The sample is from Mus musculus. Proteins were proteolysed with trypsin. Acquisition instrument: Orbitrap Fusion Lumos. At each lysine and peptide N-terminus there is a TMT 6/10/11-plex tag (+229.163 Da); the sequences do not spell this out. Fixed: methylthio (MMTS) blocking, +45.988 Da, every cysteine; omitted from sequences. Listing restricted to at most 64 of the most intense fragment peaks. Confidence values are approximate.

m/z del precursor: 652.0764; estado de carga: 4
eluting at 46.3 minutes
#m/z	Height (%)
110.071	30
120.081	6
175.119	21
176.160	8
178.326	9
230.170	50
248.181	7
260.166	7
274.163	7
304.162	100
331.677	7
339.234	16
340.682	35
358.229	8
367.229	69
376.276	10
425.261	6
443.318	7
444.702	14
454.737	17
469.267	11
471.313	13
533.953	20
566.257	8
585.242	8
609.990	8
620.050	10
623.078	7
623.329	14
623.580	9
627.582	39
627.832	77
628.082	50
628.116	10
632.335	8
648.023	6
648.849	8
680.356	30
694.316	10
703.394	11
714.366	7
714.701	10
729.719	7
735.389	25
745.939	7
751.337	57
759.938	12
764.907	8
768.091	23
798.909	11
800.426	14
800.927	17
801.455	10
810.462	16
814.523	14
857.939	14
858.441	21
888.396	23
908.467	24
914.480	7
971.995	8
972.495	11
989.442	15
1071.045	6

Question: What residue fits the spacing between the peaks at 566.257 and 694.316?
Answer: Gap 128.059: glutamine (Q), residue mass 128.059.

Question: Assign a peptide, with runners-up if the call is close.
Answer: HPTDLDAS(+79.97)KITHGQFDER, 99%

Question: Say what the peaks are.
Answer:
imm. H	110.071
imm. F	120.081
y1	175.119
intact tag	230.170
b3-H2O++	274.163
y2	304.162
b4-H2O++	331.677
a1	339.234
b4++	340.682
b1	367.229
y7++	444.702
b6++	454.737
y4	566.257
prec-H3PO4++++	627.582
prec-H3PO4++++ isotope	627.832
prec-H3PO4++++ 2nd isotope	628.082
b4	680.356
y5	694.316
b9-H3PO4++	703.394
y6	751.337
b10-H3PO4++	759.938
y11-H3PO4++	764.907
b11-H3PO4++	810.462
y13-H3PO4++	857.939
y13-H3PO4++ isotope	858.441
y7	888.396
b6	908.467
y14-H3PO4++	914.480
y15-H3PO4++	971.995
y15-H3PO4++ isotope	972.495
y8	989.442
y17-H3PO4++	1071.045

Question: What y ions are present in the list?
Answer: y1, y2, y4, y5, y6, y7 and y8.